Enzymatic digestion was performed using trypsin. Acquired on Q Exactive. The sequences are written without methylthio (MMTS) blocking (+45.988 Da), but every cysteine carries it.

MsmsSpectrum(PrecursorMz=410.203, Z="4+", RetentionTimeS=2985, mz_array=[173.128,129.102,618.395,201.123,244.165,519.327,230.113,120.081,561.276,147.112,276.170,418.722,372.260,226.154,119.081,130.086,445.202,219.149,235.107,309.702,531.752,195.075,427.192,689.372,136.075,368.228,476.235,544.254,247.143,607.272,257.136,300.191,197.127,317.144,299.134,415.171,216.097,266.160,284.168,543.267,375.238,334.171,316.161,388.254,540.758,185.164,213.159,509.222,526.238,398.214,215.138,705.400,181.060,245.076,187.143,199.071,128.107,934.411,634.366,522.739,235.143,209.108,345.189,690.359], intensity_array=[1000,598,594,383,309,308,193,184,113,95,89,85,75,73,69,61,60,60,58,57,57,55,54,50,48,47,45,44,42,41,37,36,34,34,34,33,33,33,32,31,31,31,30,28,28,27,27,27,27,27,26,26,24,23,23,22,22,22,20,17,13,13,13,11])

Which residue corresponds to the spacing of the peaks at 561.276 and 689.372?
Difference 128.096, in line with lysine (K) (residue mass 128.095).

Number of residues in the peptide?
It contains 13 residues.

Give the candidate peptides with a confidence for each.
TQSQIEDFKYNHK
Estimated probability: 0.99

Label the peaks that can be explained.
* 129.102 = y1-H2O
* 230.113 = b2
* 120.081 = F immonium
* 561.276 = y4
* 147.112 = y1
* 418.722 = y6 2+
* 130.086 = y1-NH3
* 445.202 = b4
* 531.752 = y8-H2O 2+
* 427.192 = b4-H2O
* 689.372 = y5
* 136.075 = Y immonium
* 476.235 = y7 2+
* 544.254 = y4-NH3
* 317.144 = b3
* 299.134 = b3-H2O
* 415.171 = int(YNH)
* 266.160 = y2-H2O
* 284.168 = y2
* 543.267 = y4-H2O
* 540.758 = y8 2+
* 398.214 = y3
* 345.189 = y5 2+